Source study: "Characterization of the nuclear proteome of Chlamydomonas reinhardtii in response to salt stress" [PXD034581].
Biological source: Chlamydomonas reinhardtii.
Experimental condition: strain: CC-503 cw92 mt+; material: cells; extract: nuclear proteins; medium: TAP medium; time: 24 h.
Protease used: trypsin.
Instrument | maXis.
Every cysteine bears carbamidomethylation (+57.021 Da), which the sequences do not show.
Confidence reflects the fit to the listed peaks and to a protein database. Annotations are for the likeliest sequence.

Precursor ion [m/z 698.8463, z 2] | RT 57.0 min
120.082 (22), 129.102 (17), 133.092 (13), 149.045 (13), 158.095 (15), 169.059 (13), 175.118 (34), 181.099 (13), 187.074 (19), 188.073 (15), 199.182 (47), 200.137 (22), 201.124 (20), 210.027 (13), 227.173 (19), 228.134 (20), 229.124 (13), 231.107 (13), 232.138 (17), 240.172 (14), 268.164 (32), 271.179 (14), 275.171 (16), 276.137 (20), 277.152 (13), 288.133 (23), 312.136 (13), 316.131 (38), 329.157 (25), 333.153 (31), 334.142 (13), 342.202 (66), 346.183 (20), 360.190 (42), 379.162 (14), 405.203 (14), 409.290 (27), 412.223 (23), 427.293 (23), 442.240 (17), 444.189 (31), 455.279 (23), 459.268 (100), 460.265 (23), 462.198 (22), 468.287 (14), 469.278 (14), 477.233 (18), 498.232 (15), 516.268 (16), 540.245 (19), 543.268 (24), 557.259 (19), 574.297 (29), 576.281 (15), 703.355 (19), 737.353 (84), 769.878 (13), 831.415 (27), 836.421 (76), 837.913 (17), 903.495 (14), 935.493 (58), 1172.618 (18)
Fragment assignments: {"y1+": 175.118, "y2+": 232.138, "y3+": 346.183, "y4+": 459.268, "y5+": 574.297, "y6+": 737.353, "y7+": 836.421, "y8+": 935.493, "b2+": 187.074, "b3+": 334.142, "b4+": 462.198, "y1-NH3+": 158.095, "y3-NH3+": 329.157, "y4-NH3+": 442.240, "y5-NH3+": 557.259, "b2-H2O+": 169.059, "b3-H2O+": 316.131, "b4-H2O+": 444.189, "internal-QV-CO": 200.137, "internal-QV": 228.134, "internal-GFQ": 333.153, "internal-VVYD": 477.233, "immonium F": 120.082}
Leading candidate: EGFQVVYDINGR, 99%
Modifications: none
Explained intensity: 48%
Backbone bonds with an ion: 10 of 11
Species: Chlamydomonas reinhardtii
Precursor neutral mass: 1395.678 Da